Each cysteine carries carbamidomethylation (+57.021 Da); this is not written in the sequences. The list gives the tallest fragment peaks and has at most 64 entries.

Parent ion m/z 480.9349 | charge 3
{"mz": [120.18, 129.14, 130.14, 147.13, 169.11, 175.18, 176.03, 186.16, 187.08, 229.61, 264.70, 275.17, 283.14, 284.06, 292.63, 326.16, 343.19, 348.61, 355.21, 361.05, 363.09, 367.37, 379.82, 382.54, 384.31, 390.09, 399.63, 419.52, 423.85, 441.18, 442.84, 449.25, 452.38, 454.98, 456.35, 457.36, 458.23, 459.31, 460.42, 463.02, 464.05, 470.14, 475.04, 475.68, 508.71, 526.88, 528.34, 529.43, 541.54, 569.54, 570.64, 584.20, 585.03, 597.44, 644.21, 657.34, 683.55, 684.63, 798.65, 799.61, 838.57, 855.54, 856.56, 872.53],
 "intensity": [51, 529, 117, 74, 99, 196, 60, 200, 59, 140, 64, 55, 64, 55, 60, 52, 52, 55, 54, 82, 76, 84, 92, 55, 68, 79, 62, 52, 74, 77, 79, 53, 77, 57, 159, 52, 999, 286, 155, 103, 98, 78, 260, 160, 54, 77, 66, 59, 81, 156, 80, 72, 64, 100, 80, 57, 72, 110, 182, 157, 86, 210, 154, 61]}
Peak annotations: {"175.18": "y1", "458.23": "y4", "229.61": "y4²⁺", "379.82": "y7²⁺", "872.53": "y8", "355.21": "b3", "456.35": "b4", "683.55": "b6", "798.65": "b7", "855.54": "b8", "343.19": "y3-H2O", "129.14": "a1", "361.05": "y3 or b10³⁺", "569.54": "b11²⁺ or b5", "475.04": "precursor-H2O³⁺", "457.36": "b4 M+1", "459.31": "y4 M+1"}
Peptide matches:
  RVVTLNDGKPGER | near certain
Modified residues: none | Theoretical neutral mass: 1439.7845 Da | Bond coverage: 8 of 12 | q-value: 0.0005 | Species: Methylorubrum extorquens

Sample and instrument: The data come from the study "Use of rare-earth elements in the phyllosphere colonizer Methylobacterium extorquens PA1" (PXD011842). In terms of species, the sample is from Methylorubrum extorquens PA1. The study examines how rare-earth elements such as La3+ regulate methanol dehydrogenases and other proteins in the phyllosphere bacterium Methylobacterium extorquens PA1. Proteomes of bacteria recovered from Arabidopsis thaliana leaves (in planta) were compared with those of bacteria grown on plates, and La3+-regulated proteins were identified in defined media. Digested with trypsin. These are HCD spectra acquired on Orbitrap Fusion. Fragment tolerance: 0.5 m/z.